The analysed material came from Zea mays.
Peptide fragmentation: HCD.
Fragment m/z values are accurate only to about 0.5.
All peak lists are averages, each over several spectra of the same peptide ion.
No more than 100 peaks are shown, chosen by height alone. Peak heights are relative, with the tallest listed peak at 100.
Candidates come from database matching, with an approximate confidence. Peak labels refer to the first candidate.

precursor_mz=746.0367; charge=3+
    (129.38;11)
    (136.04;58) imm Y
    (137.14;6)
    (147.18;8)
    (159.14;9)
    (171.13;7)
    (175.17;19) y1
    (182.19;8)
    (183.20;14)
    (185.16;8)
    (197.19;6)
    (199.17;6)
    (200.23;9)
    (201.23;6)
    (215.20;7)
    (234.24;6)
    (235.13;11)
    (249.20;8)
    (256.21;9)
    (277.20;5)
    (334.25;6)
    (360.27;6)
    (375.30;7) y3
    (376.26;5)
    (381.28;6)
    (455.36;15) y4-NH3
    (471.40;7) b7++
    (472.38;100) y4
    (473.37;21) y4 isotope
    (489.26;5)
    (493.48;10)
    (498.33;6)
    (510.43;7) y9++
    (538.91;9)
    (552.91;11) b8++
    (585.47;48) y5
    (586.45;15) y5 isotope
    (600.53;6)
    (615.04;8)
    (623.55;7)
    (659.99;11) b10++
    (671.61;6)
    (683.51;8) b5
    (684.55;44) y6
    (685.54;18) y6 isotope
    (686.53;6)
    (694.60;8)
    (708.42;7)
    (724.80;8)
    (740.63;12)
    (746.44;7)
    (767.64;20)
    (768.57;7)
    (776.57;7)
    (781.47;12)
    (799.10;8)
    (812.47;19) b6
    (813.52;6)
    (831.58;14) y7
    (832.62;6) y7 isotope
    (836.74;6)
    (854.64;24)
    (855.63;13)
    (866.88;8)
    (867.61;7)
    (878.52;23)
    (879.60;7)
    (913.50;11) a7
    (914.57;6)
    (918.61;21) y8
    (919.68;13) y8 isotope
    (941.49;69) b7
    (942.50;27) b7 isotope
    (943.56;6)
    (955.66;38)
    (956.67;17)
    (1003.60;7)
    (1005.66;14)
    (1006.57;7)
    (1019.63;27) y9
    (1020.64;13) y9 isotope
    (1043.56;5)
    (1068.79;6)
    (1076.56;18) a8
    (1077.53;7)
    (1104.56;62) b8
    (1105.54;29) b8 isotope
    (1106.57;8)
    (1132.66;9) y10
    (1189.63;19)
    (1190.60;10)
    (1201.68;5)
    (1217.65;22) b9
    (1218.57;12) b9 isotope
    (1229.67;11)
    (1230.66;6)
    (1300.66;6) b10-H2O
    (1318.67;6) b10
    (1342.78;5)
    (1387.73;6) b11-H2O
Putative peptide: YRESFEEYITSM(ox)VLPSLR
Probability correct: 0.99
Modified residues: oxidation on M12
Formula: C100H154N24O32S
Explained intensity: 57%
Order taken from the database: Y1-F5, S16-L17